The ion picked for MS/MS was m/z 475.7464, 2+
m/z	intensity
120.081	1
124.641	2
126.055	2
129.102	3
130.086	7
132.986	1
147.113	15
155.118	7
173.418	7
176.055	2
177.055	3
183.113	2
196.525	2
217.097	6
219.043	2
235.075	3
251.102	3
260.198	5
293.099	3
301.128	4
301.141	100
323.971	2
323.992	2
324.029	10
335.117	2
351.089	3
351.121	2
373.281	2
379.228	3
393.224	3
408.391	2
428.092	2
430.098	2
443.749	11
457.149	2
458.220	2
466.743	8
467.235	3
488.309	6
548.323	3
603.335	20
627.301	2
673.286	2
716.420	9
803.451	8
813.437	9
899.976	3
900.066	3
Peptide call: M[+15.9949]SLDDIIK
Estimated probability: 0.99
Alternative assignments: nothing close
Mods: oxidation on M1 | Calculated mass: 949.4790 Da | Mass error: -0.8 ppm | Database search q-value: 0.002 | Observed mass: 949.478 Da | Residues the ladder does not order: none
Assigned peaks:
120.081	1	none
124.641	2	none
126.055	2	none
129.102	3	y_1-H2O+
130.086	7	y_1-NH3+
132.986	1	none
147.113	15	y_1+
155.118	7	none
173.418	7	none
176.055	2	none
177.055	3	none
183.113	2	none
196.525	2	none
217.097	6	none
219.043	2	none
235.075	3	b_2+
251.102	3	none
260.198	5	y_2+
293.099	3	none
301.128	4	none
301.141	100	none
323.971	2	none
323.992	2	none
324.029	10	none
335.117	2	none
351.089	3	none
351.121	2	none
373.281	2	y_3+
379.228	3	none
393.224	3	y_7-H2O++
408.391	2	none
428.092	2	none
430.098	2	none
443.749	11	precursor-CH4SO++
457.149	2	none
458.220	2	none
466.743	8	precursor-H2O++
467.235	3	precursor-NH3++
488.309	6	y_4+
548.323	3	none
603.335	20	y_5+
627.301	2	b_6-CH4SO+
673.286	2	b_6-H2O+
716.420	9	y_6+
803.451	8	y_7+
813.437	9	none
899.976	3	none
900.066	3	none

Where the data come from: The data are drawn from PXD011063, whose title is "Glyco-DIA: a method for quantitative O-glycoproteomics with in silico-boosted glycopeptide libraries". The sample material stems from Homo sapiens. Experimental condition: material: serum; depletion: top 12 abundant proteins depleted; extract: Jacalin lectin enrichment (T/Tn glycopeptides), high-pH fractionated. Digest: trypsin. Setup: Orbitrap Fusion, HCD.